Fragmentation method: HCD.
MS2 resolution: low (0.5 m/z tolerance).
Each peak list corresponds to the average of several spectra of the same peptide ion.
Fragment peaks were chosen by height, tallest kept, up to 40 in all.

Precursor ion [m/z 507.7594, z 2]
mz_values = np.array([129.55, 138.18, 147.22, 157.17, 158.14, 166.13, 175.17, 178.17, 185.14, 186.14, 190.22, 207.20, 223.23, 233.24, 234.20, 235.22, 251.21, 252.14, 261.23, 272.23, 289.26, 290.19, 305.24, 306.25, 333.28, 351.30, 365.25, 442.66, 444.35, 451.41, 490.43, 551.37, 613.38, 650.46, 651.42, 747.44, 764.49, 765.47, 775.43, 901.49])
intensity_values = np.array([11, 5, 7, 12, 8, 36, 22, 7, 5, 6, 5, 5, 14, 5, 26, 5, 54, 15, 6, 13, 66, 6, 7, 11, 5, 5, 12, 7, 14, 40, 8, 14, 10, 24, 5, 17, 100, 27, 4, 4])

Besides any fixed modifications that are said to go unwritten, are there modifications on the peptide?
None.

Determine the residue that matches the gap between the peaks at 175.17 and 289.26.
The gap comes to 114.09. The residue that fits is asparagine (N), residue mass 114.04.

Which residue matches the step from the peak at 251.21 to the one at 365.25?
A difference of 114.04 is observed; it matches asparagine (N), residue mass 114.04.

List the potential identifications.
IHNVFDNR (confidence 0.99)

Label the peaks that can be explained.
157.17	y1-H2O
175.17	y1
223.23	a2
233.24	b2-H2O
234.20	b2-NH3
251.21	b2
272.23	y2-NH3
289.26	y2
306.25	b5 2+
365.25	b3
451.41	y7 2+
551.37	y4
650.46	y5
651.42	y5 isotope
747.44	y6-NH3
764.49	y6
765.47	y6 isotope
901.49	y7

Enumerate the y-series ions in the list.
y1, y2, y4, y5, y6 and y7.

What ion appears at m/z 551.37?
The signal at m/z 551.37 corresponds to y4, namely the last 4 residues (FDNR), charge 1+.